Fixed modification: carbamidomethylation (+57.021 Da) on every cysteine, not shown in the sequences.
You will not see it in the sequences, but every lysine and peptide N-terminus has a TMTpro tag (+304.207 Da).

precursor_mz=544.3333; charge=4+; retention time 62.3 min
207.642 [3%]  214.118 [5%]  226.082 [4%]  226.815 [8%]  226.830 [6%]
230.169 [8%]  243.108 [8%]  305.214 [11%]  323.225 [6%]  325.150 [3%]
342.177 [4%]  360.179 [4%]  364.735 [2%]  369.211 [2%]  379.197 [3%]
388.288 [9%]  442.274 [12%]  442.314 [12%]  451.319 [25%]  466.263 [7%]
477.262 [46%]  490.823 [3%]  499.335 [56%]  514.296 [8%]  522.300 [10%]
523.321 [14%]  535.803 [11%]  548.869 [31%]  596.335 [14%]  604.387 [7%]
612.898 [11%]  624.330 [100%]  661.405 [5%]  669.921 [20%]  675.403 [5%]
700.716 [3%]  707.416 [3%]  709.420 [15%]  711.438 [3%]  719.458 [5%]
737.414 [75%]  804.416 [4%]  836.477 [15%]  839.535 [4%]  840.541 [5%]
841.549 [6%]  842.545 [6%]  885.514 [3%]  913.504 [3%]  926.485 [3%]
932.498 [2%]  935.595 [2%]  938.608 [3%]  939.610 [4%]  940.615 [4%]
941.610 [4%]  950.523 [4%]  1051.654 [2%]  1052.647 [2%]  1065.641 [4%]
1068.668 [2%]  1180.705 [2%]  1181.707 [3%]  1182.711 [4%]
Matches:
- GDFIVNQVNKK, secure
Modified residues: only the fixed ones; Formula: C80[13C]21H167N19[15N]6O26; Calculated mass: 2173.3041 Da; Share of listed intensity explained: 70%; Backbone bonds with an ion: 9 of 10; Protein: Elongation factor G 2 (fusA2, Q6MP77); Position in protein: 339-349; Precursor neutral mass: 2173.304 Da
Peaks accounted for: 214.12 internal VN, 243.11 internal NQ, 305.21 intact tag, 342.18 internal VNQ, 442.31 y2++, 451.32 y1, 477.26 b2, 490.82 y3-NH3++, 499.34 y3++, 548.87 y4++, 596.34 a3, 604.39 y5-NH3++, 612.90 y5++, 624.33 b3, 661.41 y6-NH3++, 669.92 y6++, 709.42 a4, 719.46 y7++, 737.41 b4, 836.48 b5, 950.52 b6

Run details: The biological material was derived from Bdellovibrio bacteriovorus HD100. Conditions of this sample: strain: HD100 and K-12 MG1655; material: cell pellet; genotype: wild type; medium: Ca/HEPES buffer. Enzyme used for proteolysis: trypsin. The instrument was Orbitrap Fusion Lumos.